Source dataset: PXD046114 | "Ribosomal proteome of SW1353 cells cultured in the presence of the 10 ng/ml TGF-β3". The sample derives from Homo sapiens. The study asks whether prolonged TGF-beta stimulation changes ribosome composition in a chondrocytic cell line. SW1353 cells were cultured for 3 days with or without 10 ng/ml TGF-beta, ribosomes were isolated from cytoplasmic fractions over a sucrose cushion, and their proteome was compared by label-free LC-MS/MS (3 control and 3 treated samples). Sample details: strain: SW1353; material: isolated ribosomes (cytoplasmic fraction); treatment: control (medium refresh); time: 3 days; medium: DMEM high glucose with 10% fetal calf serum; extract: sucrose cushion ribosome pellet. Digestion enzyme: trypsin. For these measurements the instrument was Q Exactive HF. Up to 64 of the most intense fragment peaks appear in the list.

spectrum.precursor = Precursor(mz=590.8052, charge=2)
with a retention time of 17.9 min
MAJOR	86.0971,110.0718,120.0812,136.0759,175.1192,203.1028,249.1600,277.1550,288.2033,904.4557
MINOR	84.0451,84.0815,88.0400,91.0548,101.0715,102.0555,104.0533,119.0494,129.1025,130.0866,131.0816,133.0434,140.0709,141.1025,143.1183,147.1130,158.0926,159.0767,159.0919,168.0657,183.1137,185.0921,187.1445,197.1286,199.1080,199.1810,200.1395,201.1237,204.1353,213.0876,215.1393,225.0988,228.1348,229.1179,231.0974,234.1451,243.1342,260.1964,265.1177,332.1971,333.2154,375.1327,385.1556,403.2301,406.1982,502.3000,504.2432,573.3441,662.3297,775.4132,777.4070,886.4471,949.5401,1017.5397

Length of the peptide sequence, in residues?
Length: 9 residues.

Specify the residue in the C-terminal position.
That is arginine (R).

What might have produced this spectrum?
YLELC(cam)VDLR (confidence 99%)

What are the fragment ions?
[(84.0451, "immonium E-H2O"), (86.0971, "immonium L/I"), (88.0400, "immonium D"), (102.0555, "immonium E"), (133.0434, "immonium C(cam)"), (136.0759, "immonium Y"), (158.0926, "y1-NH3"), (175.1192, "y1"), (201.1237, "internal DL-CO"), (215.1393, "internal LE-CO"), (229.1179, "internal DL"), (243.1342, "internal LE"), (249.1600, "a2"), (277.1550, "b2"), (288.2033, "y2"), (375.1327, "internal C(cam)VD"), (403.2301, "y3"), (406.1982, "b3"), (502.3000, "y4"), (662.3297, "y5"), (775.4132, "y6"), (886.4471, "y7-H2O"), (904.4557, "y7"), (1017.5397, "y8")]

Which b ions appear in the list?
b2 and b3.

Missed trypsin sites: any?
No site was missed.